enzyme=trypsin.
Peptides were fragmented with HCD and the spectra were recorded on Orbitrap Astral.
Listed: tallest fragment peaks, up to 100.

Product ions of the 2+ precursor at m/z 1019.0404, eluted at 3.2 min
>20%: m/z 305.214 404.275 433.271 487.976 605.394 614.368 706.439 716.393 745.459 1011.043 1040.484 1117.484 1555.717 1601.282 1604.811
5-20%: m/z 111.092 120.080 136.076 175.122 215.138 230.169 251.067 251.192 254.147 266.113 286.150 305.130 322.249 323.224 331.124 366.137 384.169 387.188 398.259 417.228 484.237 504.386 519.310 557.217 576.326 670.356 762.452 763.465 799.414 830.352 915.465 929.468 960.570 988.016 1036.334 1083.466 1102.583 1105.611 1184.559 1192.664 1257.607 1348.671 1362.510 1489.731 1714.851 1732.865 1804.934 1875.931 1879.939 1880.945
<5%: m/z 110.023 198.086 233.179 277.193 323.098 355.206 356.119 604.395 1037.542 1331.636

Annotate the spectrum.
605.39	y3 +GPK(tmtpro)
706.44	y4 +T
763.47	y5 +G
1105.61	y9
1192.66	y10 +S
1604.81	y14
433.27	b1 +(tmtpro)-Q
716.39	b4 +GPE
1102.58	b8
1331.64	b11 +GDG
1489.73	b13 +TG
745.46	y5-H2O
1257.61	b10-NH3
331.12	internal-GDGT
387.19	internal-ESGL
305.21	tag ion

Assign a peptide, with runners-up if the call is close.
(tmtpro)-QGPEESGLGDGTGPK(tmtpro) - 0.99

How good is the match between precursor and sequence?
From the calculated m/z, 1019.0408, an error of -0.4 ppm follows.

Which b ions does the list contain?
b1, b4, b8, b11 and b13.

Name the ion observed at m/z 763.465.
The m/z 763.465 peak is y5, meaning the last 5 residues (GTGPK), charge 1+.